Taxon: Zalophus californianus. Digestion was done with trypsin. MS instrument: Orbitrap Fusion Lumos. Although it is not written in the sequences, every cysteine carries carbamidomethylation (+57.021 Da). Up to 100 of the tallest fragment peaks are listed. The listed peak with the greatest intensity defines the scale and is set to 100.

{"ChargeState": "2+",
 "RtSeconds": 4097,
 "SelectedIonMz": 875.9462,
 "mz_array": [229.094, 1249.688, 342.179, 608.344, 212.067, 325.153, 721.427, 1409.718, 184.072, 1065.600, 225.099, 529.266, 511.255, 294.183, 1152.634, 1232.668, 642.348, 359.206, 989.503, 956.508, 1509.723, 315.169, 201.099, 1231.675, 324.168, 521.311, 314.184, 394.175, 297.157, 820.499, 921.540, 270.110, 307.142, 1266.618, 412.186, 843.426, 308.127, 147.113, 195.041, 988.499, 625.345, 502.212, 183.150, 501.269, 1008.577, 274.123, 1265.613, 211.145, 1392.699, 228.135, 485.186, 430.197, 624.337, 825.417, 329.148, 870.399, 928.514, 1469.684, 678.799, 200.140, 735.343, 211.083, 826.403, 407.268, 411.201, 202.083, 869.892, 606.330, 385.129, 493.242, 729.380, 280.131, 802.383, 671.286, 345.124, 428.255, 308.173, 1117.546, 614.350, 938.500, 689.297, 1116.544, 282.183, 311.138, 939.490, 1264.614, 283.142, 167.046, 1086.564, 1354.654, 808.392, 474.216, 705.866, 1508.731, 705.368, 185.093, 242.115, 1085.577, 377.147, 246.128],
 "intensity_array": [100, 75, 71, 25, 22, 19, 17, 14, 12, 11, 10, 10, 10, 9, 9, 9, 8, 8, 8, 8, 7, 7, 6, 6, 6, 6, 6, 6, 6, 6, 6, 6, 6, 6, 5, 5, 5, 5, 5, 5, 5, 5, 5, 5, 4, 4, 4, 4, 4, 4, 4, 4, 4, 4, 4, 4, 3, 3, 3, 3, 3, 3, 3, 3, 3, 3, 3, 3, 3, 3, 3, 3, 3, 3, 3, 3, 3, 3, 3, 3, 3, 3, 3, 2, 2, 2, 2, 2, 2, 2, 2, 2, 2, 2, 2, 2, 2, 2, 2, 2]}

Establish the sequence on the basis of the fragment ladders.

The uncharged mass of the precursor at m/z 875.9462 (2+) is 1749.878 Da.

y ions in order from the C-terminus, measured from water plus a proton (19.018):
y1 147.113: +128.095 = K
y2 294.183: +147.070 = F
y3 407.268: +113.085 = L/I
y4 521.311: +114.043 = N
y5 608.344: +87.033 = S
y6 721.427: +113.083 = L/I
y7 820.499: +99.072 = V
y8 921.540: +101.041 = T
y9 1008.577: +87.037 = S
y10 1065.600: +57.023 = G
y11 1152.634: +87.034 = S
y12 1249.688: +97.054 = P
y13 1409.718: +160.030 = C(+57.02)
Difference between MH+ and the last y ion: 341.17 = a stretch that the mass alone does not identify

Stepping through the b ions from the N-terminus, beginning from a proton (1.007):
b2 229.094: +228.087 = tentatively M + P, or N + N, order unknown
b3 342.179: +113.085 = L/I
b4 502.212: +160.033 = C(+57.02)

Reading, N- to C-terminus: <gap 228.087>LCPSGSTVLSNLFK (unresolved stretches are given as masses). Mass does not tell L from I, so L stands for either.

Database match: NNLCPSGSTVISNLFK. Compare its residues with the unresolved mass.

NN weighs 228.086, for the gap of 228.087.
The whole peptide comes to 1749.872 Da, against 1749.878 measured.

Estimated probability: 99%
Ion assignments: 229.094 (b2), 1249.688 (y12), 342.179 (b3), 608.344 (y5), 212.067 (b2-NH3), 325.153 (b3-NH3), 721.427 (y6), 1409.718 (y13), 184.072 (int SN-H2O), 1065.600 (y10), 529.266 (int PSGSTV), 294.183 (y2), 1152.634 (y11), 1232.668 (y12-NH3), 315.169 (int ISN), 201.099 (a2), 1231.675 (y12-H2O), 324.168 (b3-H2O), 521.311 (y4), 314.184 (a3), 297.157 (int ISN-H2O), 820.499 (y7), 921.540 (y8), 147.113 (y1), 625.345 (y12^2), 502.212 (b4), 1008.577 (y9), 274.123 (int LC), 1392.699 (y13-NH3), 228.135 (int NL), 485.186 (b4-NH3), 430.197 (int PSGST), 329.148 (int PSGS), 200.140 (int NL-CO), 211.083 (b2-H2O), 407.268 (y3), 202.083 (int SN), 345.124 (int CPS), 428.255 (int ISNL), 474.216 (a4), 705.866 (y13^2 13C), 705.368 (y13^2), 185.093 (int PS), 242.115 (int PSG), 246.128 (int LC-CO)